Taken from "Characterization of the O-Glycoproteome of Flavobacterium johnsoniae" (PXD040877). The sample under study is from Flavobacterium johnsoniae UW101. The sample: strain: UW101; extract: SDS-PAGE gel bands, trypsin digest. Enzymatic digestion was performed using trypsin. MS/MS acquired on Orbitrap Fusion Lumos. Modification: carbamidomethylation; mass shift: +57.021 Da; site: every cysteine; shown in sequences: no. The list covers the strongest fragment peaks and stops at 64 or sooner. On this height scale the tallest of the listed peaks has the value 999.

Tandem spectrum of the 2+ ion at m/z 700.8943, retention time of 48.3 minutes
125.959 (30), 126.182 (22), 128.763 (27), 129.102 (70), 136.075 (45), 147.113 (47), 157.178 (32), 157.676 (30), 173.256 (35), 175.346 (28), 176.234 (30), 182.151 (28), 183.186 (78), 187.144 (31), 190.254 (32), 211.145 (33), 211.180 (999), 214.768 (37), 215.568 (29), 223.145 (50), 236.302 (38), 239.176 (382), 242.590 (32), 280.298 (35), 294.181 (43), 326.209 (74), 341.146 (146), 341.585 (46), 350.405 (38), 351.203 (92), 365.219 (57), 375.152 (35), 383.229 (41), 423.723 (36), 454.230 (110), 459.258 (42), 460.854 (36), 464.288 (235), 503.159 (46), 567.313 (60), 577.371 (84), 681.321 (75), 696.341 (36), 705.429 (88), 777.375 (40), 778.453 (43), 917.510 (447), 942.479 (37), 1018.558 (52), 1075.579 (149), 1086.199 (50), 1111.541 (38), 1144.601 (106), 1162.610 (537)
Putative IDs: {"[Delta:H(2)C(2)]-VLSGTPDQILGFK": "75%"}
Precursor neutral mass: 1399.774 Da
Interpreted peaks: {"y1": 147.11, "y2": 294.18, "y3": 351.20, "y4": 464.29, "y5": 577.37, "y6": 705.43, "y8": 917.51, "y8^2": 459.26, "y9": 1018.56, "y10": 1075.58, "y11": 1162.61, "b2": 239.18, "b3": 326.21, "b4": 383.23, "y1-H2O": 129.10, "y11-H2O": 1144.60, "b4-H2O": 365.22, "a2": 211.18, "internal PDQ": 341.15, "internal PDQI": 454.23, "internal PDQIL": 567.31}